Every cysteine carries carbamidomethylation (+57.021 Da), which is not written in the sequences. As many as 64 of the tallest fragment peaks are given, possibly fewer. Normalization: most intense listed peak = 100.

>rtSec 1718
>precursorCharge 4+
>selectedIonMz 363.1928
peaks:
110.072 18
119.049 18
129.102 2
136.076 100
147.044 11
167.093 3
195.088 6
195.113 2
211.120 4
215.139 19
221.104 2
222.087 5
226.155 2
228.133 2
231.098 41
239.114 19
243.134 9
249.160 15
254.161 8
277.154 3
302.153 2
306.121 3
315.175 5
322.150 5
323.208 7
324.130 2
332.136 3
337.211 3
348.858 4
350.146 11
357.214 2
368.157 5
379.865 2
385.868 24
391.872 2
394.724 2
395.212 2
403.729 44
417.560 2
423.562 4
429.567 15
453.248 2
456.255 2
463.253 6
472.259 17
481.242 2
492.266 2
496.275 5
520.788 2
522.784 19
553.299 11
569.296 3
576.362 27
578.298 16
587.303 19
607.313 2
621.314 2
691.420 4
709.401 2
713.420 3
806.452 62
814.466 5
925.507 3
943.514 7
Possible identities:
  YLETHPRPPKPD - very high
Theoretical neutral mass: 1448.7412 Da | Precursor error: +0.6 ppm | Explained intensity: 80% | Backbone bonds with an ion: 8 of 11 | Taxon: Homo sapiens | Order not shown by the fragments: P8-K10, P11-D12
Fragment matches: y2 at 231.098, y5 at 553.299, y6 at 709.401, y7 at 806.452, y7²⁺ at 403.729, y8 at 943.514, y8²⁺ at 472.259, y8³⁺ at 315.175, y9²⁺ at 522.784, y9³⁺ at 348.858, y10²⁺ at 587.303, y10³⁺ at 391.872, y11³⁺ at 429.567, b2 at 277.154, y7-H2O²⁺ at 394.724, y8-H2O at 925.507, y8-H2O²⁺ at 463.253, y10-H2O²⁺ at 578.298, a2 at 249.160, int PP at 195.113, int TH-CO at 211.120, int LE-CO at 215.139, int TH-H2O at 221.104, int PK at 226.155, int TH at 239.114, int LE at 243.134, int PR at 254.161, int PPK at 323.208, int ETH-H2O at 350.146, int ETH at 368.157, int LETH at 481.242, int THPR at 492.266, int PRPPK at 576.362, imm. H at 110.072, imm. Y at 136.076

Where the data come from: This sample is of Homo sapiens origin. Fragmentation technique: HCD.